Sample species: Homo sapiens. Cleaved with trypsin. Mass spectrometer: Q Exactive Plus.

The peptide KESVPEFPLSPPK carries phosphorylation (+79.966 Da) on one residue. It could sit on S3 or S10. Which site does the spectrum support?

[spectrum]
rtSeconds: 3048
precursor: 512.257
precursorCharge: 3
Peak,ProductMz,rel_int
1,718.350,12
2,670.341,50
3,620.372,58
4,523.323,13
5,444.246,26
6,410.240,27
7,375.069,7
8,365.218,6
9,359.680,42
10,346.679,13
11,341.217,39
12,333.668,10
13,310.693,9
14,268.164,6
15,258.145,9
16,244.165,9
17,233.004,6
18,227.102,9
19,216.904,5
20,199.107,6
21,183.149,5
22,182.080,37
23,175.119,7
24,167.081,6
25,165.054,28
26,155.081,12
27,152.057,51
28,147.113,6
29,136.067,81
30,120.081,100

The location is S10: KESVPEFPLS[Phospho]PPK. Modification at S10 explains y6^2 at 359.680, b4 at 444.246 and b6 at 670.341; modification at S3 does not.

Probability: 0.99
Marked peaks: 120.081 [Imm-F] | 147.113 [y1] | 199.107 [int(PE-28)] | 227.102 [int(PE)] | 244.165 [y2] | 258.145 [b2] | 310.693 [y6-98^2] | 341.217 [y3] | 359.680 [y6^2] | 410.240 [y4-98] | 444.246 [b4] | 523.323 [y5-98] | 620.372 [y6-98] | 670.341 [b6] | 718.350 [y6]